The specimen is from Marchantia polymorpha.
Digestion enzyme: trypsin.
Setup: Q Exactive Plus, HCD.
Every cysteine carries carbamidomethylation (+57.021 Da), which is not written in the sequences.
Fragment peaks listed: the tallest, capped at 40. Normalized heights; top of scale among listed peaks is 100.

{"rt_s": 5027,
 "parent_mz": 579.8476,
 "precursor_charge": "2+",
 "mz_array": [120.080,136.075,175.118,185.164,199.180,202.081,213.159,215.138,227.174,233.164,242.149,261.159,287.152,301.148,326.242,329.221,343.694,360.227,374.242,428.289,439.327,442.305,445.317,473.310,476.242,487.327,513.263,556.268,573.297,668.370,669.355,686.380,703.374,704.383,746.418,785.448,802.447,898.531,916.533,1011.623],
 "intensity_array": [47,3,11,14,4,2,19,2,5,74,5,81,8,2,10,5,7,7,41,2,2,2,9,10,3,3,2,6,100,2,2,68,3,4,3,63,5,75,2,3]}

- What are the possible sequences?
  FLLVLPATER
Assignment confidence: 0.99

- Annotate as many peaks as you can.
  175.118 is y1 | 476.242 is y4 | 573.297 is y5 | 287.152 is y5^2+ | 686.380 is y6 | 343.694 is y6^2+ | 785.448 is y7 | 898.531 is y8 | 1011.623 is y9 | 261.159 is b2 | 374.242 is b3 | 473.310 is b4 | 556.268 is y5-17 | 668.370 is y6-18 | 669.355 is y6-17 | 233.164 is a2 | 445.317 is a4 | 185.164 is int(LV-28) | 199.180 is int(LL-28) | 213.159 is int(LV) | 227.174 is int(LL) | 326.242 is int(LLV) | 439.327 is int(LLVL) | 120.080 is imm. F

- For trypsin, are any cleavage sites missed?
  It has none.

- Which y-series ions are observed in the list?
  y1, y4, y5, y6, y7, y8 and y9.

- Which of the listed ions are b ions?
  b2, b3 and b4.